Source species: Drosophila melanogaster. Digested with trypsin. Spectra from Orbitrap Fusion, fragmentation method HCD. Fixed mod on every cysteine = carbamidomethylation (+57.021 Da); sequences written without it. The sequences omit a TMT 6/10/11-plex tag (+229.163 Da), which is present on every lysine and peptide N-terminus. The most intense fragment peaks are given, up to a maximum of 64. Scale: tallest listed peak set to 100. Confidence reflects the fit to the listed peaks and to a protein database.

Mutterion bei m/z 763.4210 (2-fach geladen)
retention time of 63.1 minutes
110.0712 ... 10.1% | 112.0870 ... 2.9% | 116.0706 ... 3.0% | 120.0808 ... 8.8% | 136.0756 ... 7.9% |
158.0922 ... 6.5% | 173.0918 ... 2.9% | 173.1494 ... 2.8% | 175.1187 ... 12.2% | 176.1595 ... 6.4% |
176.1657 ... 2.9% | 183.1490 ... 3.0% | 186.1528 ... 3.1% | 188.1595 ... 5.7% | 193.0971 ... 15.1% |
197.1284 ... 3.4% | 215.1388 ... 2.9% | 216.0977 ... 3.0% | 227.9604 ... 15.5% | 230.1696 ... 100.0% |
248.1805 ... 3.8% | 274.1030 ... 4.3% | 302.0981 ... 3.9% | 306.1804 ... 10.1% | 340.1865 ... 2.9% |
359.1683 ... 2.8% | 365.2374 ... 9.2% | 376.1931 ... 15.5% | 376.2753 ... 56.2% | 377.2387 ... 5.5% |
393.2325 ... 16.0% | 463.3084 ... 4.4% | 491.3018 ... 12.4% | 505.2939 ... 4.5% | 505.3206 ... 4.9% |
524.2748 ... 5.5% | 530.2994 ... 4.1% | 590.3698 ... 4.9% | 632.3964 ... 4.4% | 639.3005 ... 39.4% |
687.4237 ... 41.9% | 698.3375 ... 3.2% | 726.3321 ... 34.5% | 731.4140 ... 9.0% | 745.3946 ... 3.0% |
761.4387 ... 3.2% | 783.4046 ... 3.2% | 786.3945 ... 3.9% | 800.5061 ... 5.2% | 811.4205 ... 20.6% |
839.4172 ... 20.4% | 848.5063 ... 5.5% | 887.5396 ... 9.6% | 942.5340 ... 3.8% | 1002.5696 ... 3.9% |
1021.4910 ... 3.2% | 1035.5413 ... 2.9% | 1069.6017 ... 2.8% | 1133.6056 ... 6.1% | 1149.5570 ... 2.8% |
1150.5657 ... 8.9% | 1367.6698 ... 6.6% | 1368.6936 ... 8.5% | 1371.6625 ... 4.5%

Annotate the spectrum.
376.2753: y1; 491.3018: y2; 590.3698: y3; 687.4237: y4; 800.5061: y5; 887.5396: y6; 1002.5696: y7; 1133.6056: y8; 393.2325: b1; 524.2748: b2; 639.3005: b3; 726.3321: b4; 839.4172: b5; 1035.5413: b7; 1150.5657: b8; 365.2374: a1; 698.3375: a4; 811.4205: a5; 197.1284: internal PV; 136.0756: imm. Y; 230.1696: intact tag

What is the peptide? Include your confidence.
YMDSLPVDK
Estimated probability: 99%

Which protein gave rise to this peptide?
Cyclin-dependent kinase 1 (Cdk1, P23572), residues 90 to 98.

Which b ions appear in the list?
b1, b2, b3, b4, b5, b7 and b8.